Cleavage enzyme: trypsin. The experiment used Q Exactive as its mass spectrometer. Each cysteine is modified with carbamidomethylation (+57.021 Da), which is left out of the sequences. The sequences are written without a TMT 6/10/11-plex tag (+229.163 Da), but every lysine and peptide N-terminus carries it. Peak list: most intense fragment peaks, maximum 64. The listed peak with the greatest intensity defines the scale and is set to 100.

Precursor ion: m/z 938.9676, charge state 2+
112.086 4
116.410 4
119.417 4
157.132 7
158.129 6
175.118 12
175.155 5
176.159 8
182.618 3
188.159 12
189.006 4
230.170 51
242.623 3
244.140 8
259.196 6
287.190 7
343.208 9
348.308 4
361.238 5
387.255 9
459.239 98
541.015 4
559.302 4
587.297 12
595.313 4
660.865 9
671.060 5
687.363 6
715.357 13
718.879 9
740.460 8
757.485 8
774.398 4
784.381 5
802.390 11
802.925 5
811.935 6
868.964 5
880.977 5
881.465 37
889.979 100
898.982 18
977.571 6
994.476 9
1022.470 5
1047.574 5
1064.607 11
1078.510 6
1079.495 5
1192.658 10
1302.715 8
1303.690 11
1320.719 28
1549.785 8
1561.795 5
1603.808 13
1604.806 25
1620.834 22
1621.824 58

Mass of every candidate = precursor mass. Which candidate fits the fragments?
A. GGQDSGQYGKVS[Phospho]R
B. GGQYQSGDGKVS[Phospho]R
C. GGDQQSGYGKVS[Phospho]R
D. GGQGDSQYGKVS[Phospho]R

C
Matched ions (b and y): 6 for A, 5 for B, 9 for C and 5 for D.

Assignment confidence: confident
Labelled peaks: 175.12 [y1] | 287.19 [b1] | 459.24 [b3] | 587.30 [b4] | 715.36 [b5] | 802.39 [b6] | 1022.47 [b8] | 1079.50 [b9] | 718.88 [b10^2+] | 244.14 [y2-H3PO4] | 343.21 [y3-H3PO4] | 757.49 [y5-H3PO4] | 977.57 [y7-H3PO4] | 1064.61 [y8-H3PO4] | 1192.66 [y9-H3PO4] | 1320.72 [y10-H3PO4] | 660.87 [y10-H3PO4^2+] | 784.38 [b6-H2O] | 802.93 [b12-H3PO4^2+] | 259.20 [a1] | 559.30 [a4] | 687.36 [a5] | 994.48 [a8] | 889.98 [p-H3PO4^2+] | 112.09 [immonium R-NH3] | 230.17 [tag ion]